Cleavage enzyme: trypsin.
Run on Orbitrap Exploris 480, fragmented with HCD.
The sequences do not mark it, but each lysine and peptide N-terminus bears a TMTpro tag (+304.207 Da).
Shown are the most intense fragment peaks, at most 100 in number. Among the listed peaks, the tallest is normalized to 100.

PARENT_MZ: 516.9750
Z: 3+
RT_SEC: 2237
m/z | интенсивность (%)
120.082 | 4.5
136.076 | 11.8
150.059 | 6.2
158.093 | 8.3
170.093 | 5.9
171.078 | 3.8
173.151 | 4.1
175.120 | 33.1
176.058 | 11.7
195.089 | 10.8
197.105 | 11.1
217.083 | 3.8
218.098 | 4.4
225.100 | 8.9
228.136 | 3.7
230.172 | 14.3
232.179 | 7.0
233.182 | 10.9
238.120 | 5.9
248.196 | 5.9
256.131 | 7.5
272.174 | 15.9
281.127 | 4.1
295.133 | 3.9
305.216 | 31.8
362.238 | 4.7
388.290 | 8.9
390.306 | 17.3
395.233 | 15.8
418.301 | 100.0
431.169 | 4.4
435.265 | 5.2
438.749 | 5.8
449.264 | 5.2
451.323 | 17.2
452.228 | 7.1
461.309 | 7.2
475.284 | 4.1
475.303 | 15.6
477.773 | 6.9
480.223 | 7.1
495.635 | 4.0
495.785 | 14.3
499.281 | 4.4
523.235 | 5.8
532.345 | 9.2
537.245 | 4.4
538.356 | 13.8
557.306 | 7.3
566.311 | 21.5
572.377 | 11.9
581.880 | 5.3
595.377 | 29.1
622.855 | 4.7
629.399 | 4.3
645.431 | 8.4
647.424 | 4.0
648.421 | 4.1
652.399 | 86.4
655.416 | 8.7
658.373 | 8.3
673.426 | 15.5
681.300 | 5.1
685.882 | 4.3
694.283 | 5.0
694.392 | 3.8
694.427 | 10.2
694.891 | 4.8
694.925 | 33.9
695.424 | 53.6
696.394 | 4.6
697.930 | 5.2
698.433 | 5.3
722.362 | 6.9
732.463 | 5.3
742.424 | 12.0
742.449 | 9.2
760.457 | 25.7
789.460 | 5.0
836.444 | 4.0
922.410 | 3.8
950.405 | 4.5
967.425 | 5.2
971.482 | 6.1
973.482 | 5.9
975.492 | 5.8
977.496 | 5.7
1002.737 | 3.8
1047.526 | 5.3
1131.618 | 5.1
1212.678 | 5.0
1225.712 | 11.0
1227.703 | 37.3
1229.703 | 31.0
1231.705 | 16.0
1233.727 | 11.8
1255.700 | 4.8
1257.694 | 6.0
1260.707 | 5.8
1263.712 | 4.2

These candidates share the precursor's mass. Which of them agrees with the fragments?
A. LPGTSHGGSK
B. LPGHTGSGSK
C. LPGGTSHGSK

Choose A, LPGTSHGGSK.

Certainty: 99%
Explained peaks: 451.32 is y1, 538.36 is y2, 595.38 is y3, 652.40 is y4, 789.46 is y5, 395.23 is y5++, 438.75 is y6++, 1131.62 is y9, 566.31 is y9++, 418.30 is b1, 572.38 is b3, 673.43 is b4, 760.46 is b5, 449.26 is b6++, 477.77 is b7++, 557.31 is y9-H2O++, 655.42 is b4-H2O, 742.45 is b5-H2O, 390.31 is a1, 645.43 is a4, 732.46 is a5, 238.12 is PGT-H2O internal, 256.13 is PGT internal, 480.22 is PGTSH internal, 537.25 is PGTSHG internal, 305.22 is intact tag